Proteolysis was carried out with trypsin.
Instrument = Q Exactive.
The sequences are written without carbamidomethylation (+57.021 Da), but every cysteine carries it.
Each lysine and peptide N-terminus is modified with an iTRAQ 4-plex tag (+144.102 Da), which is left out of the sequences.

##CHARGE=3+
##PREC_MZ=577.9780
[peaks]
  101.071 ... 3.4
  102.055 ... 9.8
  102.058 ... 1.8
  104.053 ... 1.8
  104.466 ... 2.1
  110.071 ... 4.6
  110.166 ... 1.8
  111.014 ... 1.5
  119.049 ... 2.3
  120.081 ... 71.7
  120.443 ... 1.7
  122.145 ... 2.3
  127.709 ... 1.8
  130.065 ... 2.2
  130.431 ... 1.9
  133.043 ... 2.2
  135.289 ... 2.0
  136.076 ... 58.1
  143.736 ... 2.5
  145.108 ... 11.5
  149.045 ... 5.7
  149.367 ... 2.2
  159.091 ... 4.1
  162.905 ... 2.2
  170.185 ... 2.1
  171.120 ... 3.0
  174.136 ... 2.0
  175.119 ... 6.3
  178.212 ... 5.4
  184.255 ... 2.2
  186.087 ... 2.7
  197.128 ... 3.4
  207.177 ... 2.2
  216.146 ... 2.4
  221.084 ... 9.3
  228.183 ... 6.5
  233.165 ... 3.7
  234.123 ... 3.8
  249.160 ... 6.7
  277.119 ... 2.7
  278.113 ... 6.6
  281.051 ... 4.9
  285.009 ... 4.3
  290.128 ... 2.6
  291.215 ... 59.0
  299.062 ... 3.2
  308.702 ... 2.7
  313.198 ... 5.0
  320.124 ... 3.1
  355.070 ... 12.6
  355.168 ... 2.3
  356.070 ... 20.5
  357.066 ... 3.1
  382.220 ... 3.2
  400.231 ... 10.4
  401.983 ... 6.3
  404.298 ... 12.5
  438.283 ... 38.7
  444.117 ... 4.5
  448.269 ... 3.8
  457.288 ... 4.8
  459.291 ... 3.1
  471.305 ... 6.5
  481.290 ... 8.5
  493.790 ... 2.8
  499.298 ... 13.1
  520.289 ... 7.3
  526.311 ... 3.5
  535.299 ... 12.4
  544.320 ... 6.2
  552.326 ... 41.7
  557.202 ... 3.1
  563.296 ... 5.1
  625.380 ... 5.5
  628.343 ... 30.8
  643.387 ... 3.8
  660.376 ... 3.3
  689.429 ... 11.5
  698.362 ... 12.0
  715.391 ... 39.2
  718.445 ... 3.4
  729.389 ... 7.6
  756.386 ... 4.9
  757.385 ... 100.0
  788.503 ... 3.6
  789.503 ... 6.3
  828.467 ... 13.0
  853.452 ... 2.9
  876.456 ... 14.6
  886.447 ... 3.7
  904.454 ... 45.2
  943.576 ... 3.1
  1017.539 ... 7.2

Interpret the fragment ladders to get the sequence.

Precursor record: m/z 577.9780 | charge 3+ | neutral mass 1730.912 Da.

y ions read from the C-terminal end; the starting point is water plus a proton (19.018):
y1 291.215: +272.197 = K(+144.10)
y2 438.283: +147.068 = F
y3 552.326: +114.043 = N
y4 715.391: +163.065 = Y
y5 828.467: +113.076 = L/I
Between the last y ion and the whole peptide (MH+): 903.45 = unidentified residues

b series from the N-terminal end, starting value H+ (1.007):
b2 313.198: +312.191 = a gap that may be A + P, after taking off the terminal +144.10 (this step gives no order)
b3 400.231: +87.033 = S
b4 499.298: +99.067 = V
b5 628.343: +129.045 = E
b6 757.385: +129.042 = E
b7 904.454: +147.069 = F
b8 1017.539: +113.085 = L/I

These steps get as far as [312.191 Da]SVEEFLYNFK, leaving the gaps open. Leu and Ile weigh the same, so both are written L.

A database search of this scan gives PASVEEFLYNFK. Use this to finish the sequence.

The gap of 312.191 is [iTRAQ4plex]-PA, calculated 312.192.
Its calculated mass is 1730.912 Da, and the precursor gives 1730.912.

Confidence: very strong, 99%
Assignments: 757.385 b6, 120.081 immonium F, 291.215 y1, 136.076 immonium Y, 904.454 b7, 552.326 y3, 715.391 y4, 438.283 y2, 628.343 b5, 876.456 a7, 499.298 b4, 828.467 y5, 535.299 y3-NH3, 698.362 y4-NH3, 145.108 whole tag, 400.231 b3, 102.055 immonium E, 481.290 b4-H2O, 729.389 a6, 1017.539 b8, 278.113 internal-YN, 471.305 a4, 313.198 b2, 886.447 b7-H2O, 382.220 b3-H2O, 277.119 internal-EF